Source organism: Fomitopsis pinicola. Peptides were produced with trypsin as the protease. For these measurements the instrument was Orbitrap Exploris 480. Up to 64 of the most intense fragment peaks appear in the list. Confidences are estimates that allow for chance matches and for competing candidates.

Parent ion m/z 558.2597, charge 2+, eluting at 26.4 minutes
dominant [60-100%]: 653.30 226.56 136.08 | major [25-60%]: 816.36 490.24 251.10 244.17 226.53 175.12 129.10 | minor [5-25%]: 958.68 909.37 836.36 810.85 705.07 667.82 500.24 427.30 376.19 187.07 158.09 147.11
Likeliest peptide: EGLYYNGGSR
Confidence: firm
PTMs: none | Calculated monoisotopic mass: 1114.5043 Da | Error: +0.5 ppm | Cleavages seen: 6 of 9 | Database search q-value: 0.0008 | Source protein: Uncharacterized protein (FOMPIDRAFT_1032485, S8DSR7) | Order taken from the database: E1-G2, G7-S9
Assigned peaks: 136.08 [immonium Y], 158.09 [y1-NH3], 175.12 [y1], 187.07 [b2], 376.19 [y4], 490.24 [y5], 653.30 [y6], 816.36 [y7], 836.36 [b8-H2O]